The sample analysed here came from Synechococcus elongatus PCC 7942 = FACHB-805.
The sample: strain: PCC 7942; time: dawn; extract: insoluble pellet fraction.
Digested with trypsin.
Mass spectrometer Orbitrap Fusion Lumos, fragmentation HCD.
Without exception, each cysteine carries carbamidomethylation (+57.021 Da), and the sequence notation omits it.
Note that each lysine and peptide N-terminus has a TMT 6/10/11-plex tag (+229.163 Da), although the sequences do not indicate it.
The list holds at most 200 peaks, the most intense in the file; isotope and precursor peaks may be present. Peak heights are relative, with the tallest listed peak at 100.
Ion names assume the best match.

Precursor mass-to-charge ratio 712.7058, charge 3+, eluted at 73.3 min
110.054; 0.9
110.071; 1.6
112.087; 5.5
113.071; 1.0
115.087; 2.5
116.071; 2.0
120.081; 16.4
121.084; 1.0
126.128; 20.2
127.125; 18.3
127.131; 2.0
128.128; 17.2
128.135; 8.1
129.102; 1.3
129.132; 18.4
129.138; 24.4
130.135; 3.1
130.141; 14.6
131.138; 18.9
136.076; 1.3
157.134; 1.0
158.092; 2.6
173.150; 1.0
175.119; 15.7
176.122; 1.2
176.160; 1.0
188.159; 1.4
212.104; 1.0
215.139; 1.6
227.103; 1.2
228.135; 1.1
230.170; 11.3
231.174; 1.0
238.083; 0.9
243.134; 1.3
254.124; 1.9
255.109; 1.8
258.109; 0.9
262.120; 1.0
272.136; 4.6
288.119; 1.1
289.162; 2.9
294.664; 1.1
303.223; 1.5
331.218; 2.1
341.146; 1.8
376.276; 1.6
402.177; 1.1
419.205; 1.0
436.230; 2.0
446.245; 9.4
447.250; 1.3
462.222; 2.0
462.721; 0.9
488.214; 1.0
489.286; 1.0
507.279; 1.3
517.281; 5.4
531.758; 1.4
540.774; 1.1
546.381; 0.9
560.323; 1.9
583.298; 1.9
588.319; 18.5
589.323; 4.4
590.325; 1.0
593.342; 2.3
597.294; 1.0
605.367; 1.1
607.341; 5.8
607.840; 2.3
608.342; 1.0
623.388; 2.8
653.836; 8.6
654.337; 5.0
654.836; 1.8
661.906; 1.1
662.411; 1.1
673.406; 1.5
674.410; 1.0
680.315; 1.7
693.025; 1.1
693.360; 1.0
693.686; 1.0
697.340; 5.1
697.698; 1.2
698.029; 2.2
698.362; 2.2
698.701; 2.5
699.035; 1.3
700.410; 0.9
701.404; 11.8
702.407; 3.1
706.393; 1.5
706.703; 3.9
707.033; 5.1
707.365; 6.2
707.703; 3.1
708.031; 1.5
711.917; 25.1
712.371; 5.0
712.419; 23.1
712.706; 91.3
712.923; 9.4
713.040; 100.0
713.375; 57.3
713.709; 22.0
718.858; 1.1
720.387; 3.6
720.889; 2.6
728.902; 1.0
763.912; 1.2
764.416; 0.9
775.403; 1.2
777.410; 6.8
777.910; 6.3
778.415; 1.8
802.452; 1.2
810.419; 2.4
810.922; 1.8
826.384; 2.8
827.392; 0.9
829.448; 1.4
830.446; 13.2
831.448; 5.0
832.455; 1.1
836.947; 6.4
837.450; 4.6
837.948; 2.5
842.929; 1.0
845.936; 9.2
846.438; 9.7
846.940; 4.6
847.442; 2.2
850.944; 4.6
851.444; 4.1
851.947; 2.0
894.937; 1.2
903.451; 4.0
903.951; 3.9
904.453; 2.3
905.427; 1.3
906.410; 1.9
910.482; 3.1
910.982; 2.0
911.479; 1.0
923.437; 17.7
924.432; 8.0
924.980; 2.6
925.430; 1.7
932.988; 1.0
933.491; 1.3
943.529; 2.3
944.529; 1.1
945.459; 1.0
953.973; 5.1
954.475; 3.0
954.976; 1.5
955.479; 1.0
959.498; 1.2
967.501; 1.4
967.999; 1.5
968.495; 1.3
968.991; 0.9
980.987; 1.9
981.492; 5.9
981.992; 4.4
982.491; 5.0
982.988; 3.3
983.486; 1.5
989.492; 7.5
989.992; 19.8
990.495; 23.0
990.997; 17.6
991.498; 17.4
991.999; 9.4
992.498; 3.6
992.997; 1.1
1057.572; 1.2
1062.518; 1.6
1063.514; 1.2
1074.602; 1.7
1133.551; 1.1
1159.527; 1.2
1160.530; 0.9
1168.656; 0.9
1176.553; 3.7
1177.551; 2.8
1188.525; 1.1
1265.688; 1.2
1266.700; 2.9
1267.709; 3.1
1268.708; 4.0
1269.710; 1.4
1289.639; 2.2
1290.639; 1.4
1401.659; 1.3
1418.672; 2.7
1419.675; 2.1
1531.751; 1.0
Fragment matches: 175.119 y1 +R, 289.162 y2 +N, 436.230 y3 +F, 583.298 y4 +F, 697.340 y5 +N, 826.384 y6 +E, 923.437 y7 +P, 462.222 y7^2, 597.294 y9^2 +NR, 653.836 y10^2 +L, 810.419 y13^2 +AIE, 845.936 y14^2 +A, 903.451 y15^2 +D, 331.218 b1 +T, 446.245 b2 +D, 517.281 b3 +A, 588.319 b4 +A, 701.404 b5 +I, 830.446 b6 +E, 943.529 b7 +L, 1057.572 b8 +N, 607.341 b9^2 +R, 720.387 b11^2 +PE, 777.410 b12^2 +N, 850.944 b13^2 +F, 981.492 b15^2 +FN, 158.092 y1-17, 272.136 y2-17, 419.205 y3-17, 680.315 y5-17, 905.427 y7-18, 906.410 y7-17, 1062.518 y8-17, 531.758 y8-17^2, 1176.553 y9-17, 1289.639 y10-17, 1418.672 y11-17, 894.937 y15-17^2, 303.223 a1, 489.286 a3, 560.323 a4, 673.406 a5, 802.452 a6, 706.703 p-18^3, 712.706 p^3, 215.139 int IE-28, 227.103 int PE, 228.135 int LN, 243.134 int IE, 258.109 int DAA, 262.120 int NF, 341.146 int PEN, 488.214 int PENF, 112.087 imm R-17, 120.081 imm F, 230.170 cleaved tag, 126.128 tag reporter, 127.125 tag reporter, 127.131 tag reporter, 128.128 tag reporter, 128.135 tag reporter, 129.132 tag reporter, 129.138 tag reporter, 130.135 tag reporter, 130.141 tag reporter, 131.138 tag reporter, 121.084 imm F isotope, 176.122 y1 isotope, 231.174 cleaved tag isotope, 447.250 b2 isotope, 462.721 y7^2 isotope, 589.323 b4 isotope, 590.325 b4 2nd isotope, 607.840 b9^2 isotope, 608.342 b9^2 2nd isotope, 654.337 y10^2 isotope, 654.836 y10^2 2nd isotope, 674.410 a5 isotope, 702.407 b5 isotope, 707.033 p-18^3 isotope, 707.365 p-18^3 2nd isotope, 707.703 p-18^3 3rd isotope, 713.040 p^3 isotope, 713.375 p^3 2nd isotope, 713.709 p^3 3rd isotope, 720.889 b11^2 isotope, 777.910 b12^2 isotope, 778.415 b12^2 2nd isotope, 810.922 y13^2 isotope, 827.392 y6 isotope, 831.448 b6 isotope, 832.455 b6 2nd isotope, 846.438 y14^2 isotope, 846.940 y14^2 2nd isotope, 847.442 y14^2 3rd isotope, 851.444 b13^2 isotope, 851.947 b13^2 2nd isotope, 903.951 y15^2 isotope, 904.453 y15^2 2nd isotope, 924.432 y7 isotope, 925.430 y7 2nd isotope, 944.529 b7 isotope, 981.992 b15^2 isotope, 982.491 b15^2 2nd isotope, 982.988 b15^2 3rd isotope, 1063.514 y8-17 isotope, 1177.551 y9-17 isotope, 1290.639 y10-17 isotope, 1419.675 y11-17 isotope
Proposed peptide: TDAAIELNRPENFFNR (0.99)
PTMs: only the fixed ones
Calculated mass: 2135.0963 Da
Precursor mass error: -0.3 ppm
Backbone bonds with an ion: 15 of 15
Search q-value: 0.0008
Measured neutral mass: 2135.096 Da
Specificity: one end was not made by the enzyme
Order taken from the database: none